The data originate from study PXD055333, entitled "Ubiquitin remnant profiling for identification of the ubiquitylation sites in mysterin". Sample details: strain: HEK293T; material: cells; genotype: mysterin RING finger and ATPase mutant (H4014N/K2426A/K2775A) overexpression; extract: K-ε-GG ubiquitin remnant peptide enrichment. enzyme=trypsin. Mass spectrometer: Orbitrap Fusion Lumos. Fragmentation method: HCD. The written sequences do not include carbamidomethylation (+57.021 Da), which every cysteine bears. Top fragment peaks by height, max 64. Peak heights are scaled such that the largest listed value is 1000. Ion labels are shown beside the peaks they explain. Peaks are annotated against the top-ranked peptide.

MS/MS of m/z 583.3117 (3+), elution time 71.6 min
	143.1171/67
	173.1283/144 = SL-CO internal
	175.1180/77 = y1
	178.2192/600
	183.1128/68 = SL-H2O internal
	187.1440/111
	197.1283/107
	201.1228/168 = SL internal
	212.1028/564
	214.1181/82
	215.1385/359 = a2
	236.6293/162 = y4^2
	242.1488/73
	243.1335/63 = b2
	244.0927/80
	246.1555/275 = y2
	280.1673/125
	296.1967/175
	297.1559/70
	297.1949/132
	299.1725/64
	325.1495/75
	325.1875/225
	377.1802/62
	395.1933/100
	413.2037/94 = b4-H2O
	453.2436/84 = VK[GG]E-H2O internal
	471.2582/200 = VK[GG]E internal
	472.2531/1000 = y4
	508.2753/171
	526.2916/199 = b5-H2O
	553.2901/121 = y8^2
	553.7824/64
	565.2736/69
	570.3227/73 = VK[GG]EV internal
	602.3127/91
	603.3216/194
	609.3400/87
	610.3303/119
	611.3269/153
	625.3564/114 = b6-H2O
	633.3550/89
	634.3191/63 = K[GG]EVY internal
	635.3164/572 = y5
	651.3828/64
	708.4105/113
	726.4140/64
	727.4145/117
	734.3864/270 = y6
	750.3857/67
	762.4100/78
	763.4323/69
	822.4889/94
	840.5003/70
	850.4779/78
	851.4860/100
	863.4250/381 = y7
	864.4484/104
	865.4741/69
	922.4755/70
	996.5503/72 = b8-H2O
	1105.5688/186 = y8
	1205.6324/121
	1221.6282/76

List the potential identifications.
ELTSLVK[GG]EVYPEAR
How sure: 0.99

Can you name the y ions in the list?
y1, y2, y4, y5, y6, y7 and y8.

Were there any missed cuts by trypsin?
Missed cleavages: none.